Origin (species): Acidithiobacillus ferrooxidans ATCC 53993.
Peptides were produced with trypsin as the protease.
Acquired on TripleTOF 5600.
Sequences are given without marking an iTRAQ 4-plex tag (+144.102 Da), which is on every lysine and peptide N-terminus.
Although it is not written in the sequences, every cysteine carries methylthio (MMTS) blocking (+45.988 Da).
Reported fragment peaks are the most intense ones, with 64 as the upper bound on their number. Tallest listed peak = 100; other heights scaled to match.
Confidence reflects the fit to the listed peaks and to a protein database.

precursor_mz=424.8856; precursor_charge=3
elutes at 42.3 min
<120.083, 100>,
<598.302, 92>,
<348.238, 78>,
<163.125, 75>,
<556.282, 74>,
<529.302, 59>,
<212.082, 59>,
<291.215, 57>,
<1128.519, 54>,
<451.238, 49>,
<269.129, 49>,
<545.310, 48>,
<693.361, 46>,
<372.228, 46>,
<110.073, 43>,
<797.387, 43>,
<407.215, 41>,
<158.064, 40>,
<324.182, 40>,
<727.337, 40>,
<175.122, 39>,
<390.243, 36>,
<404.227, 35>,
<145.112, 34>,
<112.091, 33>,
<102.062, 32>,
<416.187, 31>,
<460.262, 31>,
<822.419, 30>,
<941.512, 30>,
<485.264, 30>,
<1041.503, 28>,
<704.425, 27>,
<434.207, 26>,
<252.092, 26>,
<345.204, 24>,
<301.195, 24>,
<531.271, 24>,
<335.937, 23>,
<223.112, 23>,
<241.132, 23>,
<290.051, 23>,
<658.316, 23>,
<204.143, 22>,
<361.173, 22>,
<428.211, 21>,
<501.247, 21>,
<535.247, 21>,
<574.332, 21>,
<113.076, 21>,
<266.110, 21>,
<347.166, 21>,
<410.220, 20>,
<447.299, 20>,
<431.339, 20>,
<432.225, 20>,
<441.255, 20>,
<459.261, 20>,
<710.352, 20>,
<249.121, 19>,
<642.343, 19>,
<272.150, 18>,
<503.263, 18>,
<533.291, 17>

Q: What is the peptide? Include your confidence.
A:
- SGTREFFER (almost certain)

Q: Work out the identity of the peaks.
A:
* 120.083 = immonium F
* 598.302 = y(4)
* 451.238 = y(3)
* 727.337 = y(5)
* 175.122 = y(1)
* 822.419 = b(6)
* 1041.503 = y(8)
* 434.207 = y(3)-NH3
* 658.316 = b(5)-NH3
* 204.143 = a(1)

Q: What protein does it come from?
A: Chaperone protein HtpG (htpG, B5EQZ5), residues 101 to 109.

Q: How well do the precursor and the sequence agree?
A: Computed m/z 424.8866, giving -2.4 ppm error.

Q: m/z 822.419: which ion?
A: The identity of the m/z 822.419 peak is b(6): the first 6 residues (SGTREF), charge 1+.

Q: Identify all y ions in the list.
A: y1, y3, y4, y5 and y8.